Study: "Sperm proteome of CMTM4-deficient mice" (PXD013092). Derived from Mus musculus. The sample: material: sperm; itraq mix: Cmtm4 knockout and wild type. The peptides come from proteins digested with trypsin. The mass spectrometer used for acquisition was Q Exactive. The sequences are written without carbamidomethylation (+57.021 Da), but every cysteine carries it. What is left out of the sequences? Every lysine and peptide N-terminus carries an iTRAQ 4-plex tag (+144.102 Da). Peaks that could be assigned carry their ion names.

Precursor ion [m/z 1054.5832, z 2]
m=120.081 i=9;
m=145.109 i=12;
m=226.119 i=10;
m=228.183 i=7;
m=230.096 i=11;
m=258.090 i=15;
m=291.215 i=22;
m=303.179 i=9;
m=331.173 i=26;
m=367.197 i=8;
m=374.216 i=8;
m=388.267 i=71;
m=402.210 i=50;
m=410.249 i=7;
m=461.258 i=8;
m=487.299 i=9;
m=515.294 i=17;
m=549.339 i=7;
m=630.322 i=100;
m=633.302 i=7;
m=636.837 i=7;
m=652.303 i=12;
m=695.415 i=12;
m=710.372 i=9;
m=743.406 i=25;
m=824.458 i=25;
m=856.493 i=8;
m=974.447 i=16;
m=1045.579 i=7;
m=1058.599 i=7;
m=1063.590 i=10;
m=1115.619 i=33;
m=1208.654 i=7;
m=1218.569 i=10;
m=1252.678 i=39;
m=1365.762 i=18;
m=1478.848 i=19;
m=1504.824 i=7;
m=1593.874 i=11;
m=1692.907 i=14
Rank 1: unidentified